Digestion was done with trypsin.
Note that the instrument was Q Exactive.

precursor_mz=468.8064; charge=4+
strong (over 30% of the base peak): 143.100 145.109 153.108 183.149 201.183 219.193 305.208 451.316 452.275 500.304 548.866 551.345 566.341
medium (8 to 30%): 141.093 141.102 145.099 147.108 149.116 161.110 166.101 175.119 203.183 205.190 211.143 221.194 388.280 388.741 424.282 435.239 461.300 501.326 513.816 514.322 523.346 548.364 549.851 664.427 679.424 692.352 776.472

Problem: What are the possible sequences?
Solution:
1. (+304.21)-FVIK(+304.21)PIDK(+304.21) | very high

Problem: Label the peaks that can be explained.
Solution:
PI-CO internal: 183.149
PI internal: 211.143
tag ion: 305.208
y4^2+: 388.741
a1: 424.282
y1: 451.316
b1: 452.275
a2: 523.346
b4^2+: 548.866
b2: 551.345
y2: 566.341
b3: 664.427
y3: 679.424
y4: 776.472

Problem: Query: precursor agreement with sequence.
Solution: Expected m/z 468.8076; deviation -2.5 ppm.

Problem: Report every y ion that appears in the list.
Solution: y1, y2, y3 and y4.

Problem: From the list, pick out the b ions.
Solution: b1, b2, b3 and b4.